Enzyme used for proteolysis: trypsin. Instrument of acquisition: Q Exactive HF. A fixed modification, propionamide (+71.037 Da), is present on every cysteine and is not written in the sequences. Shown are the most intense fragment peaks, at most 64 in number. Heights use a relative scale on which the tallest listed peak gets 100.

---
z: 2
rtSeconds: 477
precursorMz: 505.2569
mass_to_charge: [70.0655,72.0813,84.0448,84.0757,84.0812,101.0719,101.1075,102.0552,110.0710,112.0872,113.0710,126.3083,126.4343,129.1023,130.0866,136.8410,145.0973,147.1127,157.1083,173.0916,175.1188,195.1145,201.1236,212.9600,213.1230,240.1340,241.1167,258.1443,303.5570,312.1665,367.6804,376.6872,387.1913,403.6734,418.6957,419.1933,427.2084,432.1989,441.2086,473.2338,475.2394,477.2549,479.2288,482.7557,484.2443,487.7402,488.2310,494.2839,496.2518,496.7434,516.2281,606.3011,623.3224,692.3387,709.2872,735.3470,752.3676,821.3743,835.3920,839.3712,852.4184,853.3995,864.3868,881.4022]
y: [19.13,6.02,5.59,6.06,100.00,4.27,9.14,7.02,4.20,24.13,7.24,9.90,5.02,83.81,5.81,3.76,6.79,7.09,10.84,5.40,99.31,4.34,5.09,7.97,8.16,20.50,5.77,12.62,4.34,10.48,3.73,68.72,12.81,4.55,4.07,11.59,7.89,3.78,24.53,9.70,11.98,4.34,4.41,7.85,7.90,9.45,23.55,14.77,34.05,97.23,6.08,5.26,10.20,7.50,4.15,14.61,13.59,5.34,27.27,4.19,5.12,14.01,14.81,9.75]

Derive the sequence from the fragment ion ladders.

The precursor ion at m/z 505.2569 carries charge 2+, so its neutral mass is 1008.499 Da.

y ions in order from the C-terminus, measured from water plus a proton (19.018):
y1 175.1188: +156.1010 = R
y3 494.2839: +319.1651 = a gap that fits R + Y (order open)
y4 623.3224: +129.0385 = E
y5 752.3676: +129.0452 = E
y6 881.4022: +129.0346 = E
Gap from the last y ion to MH+: 128.10 = K

The b series is read from the N-terminus and starts from a proton (1.007):
b2 258.1443: +257.1370 = a gap that fits E + K, or R + T (order open)
b3 387.1913: +129.0470 = E
b4 516.2281: +129.0368 = E
b6 835.3920: +319.1639 = a gap that fits R + Y (order open)
Subtract the last b ion from the whole peptide (MH+, less water): 156.10 = R

These singly charged ions give only part of the sequence: KEEE[319.1639]R.

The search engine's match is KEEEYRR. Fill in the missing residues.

The gap of 319.1639 is YR, calculated 319.164.
Peptide mass: 1008.499 Da (calculated).

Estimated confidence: very strong
Ions assigned:
84.0448 → imm(E-H2O)
84.0812 → imm(K-NH3)
101.1075 → a1
102.0552 → imm(E)
112.0872 → imm(R-NH3)
157.1083 → y1-H2O
175.1188 → y1
240.1340 → b2-H2O
241.1167 → b2-NH3
258.1443 → b2
312.1665 → y4(2+)
367.6804 → y5-H2O(2+)
376.6872 → y5(2+)
387.1913 → b3
432.1989 → y6-H2O(2+)
441.2086 → y6(2+)
477.2549 → y3-NH3
488.2310 → a4
494.2839 → y3
496.2518 → p-H2O(2+)
496.7434 → p-NH3(2+)
516.2281 → b4
606.3011 → y4-NH3
623.3224 → y4
735.3470 → y5-NH3
752.3676 → y5
835.3920 → b6
864.3868 → y6-NH3
881.4022 → y6